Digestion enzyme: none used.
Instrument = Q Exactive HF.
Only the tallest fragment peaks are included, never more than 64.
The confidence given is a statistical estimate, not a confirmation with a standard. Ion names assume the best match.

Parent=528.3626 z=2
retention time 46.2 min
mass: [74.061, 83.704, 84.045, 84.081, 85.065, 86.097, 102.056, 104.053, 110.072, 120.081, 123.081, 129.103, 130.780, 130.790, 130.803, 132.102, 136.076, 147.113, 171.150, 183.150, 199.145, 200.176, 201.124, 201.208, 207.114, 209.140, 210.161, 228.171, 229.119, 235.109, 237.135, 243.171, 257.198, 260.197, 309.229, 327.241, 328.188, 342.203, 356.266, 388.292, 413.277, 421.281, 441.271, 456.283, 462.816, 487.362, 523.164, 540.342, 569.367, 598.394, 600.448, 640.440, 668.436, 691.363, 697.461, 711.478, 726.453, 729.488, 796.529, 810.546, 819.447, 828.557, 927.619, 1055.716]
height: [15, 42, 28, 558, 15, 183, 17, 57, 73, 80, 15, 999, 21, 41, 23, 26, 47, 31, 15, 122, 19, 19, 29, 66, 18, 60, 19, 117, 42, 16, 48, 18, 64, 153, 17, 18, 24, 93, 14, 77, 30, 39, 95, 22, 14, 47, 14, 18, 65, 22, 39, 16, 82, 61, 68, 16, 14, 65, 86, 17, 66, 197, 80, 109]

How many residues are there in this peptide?
Number of residues: 9.

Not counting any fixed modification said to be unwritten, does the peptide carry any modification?
Negative.

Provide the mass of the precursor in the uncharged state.
Evaluating 2 × (m/z − 1.00728) gives 1054.711 Da.

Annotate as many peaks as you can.
y1: 132.102
y2: 260.197
y3: 388.292
y4: 487.362
y5: 600.448
y6: 729.488
y7: 828.557
y8: 927.619
b2: 228.171
b3: 327.241
b4: 456.283
b5: 569.367
b6: 668.436
b7: 796.529
b8^2: 462.816
y2-NH3: 243.171
y6-H2O: 711.478
y7-H2O: 810.546
b2-H2O: 210.161
b3-H2O: 309.229
a2: 200.176
a6: 640.440
p: 1055.716
int VVE: 328.188
int VEI: 342.203
int VKK: 356.266
int VVEI: 441.271
imm. E-H2O: 84.045
imm. K-NH3: 84.081
imm. L/I: 86.097
imm. E: 102.056

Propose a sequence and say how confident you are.
KVVEIVKKL
ID confidence: 99%
Could also be: none in contention

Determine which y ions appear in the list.
y1, y2, y3, y4, y5, y6, y7 and y8.